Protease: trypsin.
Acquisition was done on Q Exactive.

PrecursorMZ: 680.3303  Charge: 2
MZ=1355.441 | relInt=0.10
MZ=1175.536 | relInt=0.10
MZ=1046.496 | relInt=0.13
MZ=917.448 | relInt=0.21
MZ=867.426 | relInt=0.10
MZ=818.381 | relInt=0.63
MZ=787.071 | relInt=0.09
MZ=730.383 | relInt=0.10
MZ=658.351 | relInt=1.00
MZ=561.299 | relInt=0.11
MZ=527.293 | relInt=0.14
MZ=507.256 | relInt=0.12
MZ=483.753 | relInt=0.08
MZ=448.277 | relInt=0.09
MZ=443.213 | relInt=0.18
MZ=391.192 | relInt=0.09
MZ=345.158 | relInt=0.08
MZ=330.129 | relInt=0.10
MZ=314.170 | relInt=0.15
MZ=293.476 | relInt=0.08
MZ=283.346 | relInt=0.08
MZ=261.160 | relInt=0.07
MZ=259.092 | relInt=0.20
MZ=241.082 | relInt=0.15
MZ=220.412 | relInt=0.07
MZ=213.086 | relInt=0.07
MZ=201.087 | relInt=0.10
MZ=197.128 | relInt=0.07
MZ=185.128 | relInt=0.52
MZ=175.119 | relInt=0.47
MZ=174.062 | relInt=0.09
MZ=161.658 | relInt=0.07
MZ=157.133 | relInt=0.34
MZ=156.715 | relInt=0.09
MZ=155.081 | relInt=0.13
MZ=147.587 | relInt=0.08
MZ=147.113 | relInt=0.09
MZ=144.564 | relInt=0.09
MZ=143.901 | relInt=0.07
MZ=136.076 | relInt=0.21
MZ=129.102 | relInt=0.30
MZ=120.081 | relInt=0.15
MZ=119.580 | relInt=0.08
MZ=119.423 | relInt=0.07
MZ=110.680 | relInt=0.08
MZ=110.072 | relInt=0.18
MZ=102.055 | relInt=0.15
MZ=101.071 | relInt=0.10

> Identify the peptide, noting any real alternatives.
LAEEVC(+57.02)PGITDR - secure, 99%

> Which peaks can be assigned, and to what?
y(1) = 175.119, y(3) = 391.192, y(5) = 561.299, y(6) = 658.351, y(7) = 818.381, y(8) = 917.448, y(9) = 1046.496, y(10) = 1175.536, b(2) = 185.128, b(3) = 314.170, b(4) = 443.213, a(2) = 157.133, PG internal = 155.081, AE internal = 201.087, EE-H2O internal = 241.082, EE internal = 259.092, AEE internal = 330.129, imm(E) = 102.055